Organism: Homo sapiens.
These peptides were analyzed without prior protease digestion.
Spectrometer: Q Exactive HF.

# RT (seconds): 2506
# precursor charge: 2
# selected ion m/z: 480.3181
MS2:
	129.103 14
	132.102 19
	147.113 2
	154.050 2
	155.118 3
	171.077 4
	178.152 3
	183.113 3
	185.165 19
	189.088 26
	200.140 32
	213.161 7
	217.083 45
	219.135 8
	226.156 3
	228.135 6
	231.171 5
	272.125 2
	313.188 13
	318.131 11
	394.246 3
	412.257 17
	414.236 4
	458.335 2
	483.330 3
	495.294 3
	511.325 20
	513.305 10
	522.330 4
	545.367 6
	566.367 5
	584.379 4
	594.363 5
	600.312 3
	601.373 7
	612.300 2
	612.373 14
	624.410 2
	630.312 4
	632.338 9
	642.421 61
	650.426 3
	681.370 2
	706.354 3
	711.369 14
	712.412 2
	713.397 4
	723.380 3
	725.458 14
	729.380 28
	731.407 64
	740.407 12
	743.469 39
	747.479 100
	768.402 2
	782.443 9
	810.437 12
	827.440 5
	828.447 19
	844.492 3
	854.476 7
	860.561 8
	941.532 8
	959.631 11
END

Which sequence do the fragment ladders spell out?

The precursor m/z of 480.3181 at charge 2+ translates to a neutral mass of 958.622 Da.

The y-ion series, read from the C-terminus, with a start of 19.018 (water plus a proton):
y1 147.113: +128.095 = K
y ion 522.330: +375.217 = an unassigned stretch
y ion 650.426: +128.096 = K
y ion 747.479: +97.053 = P
y ion 860.561: +113.082 = L/I
Subtracting the last y ion from MH+: 99.07 = V

So far the sequence reads VLPK[gap 375.217]K, with masses in place of the unread parts. L stands for leucine or isoleucine, which have the same mass.

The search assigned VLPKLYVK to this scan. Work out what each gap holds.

375.217 Da is LYV, whose residues add up to 375.216.
The whole peptide comes to 958.622 Da, against 958.622 measured.

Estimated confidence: good, 95%
Interpreted peaks:
  129.10 y1-H2O
  147.11 y1
  185.17 a2
  213.16 b2
  522.33 y4
  650.43 y5
  747.48 y6
  860.56 y7
  959.63 prec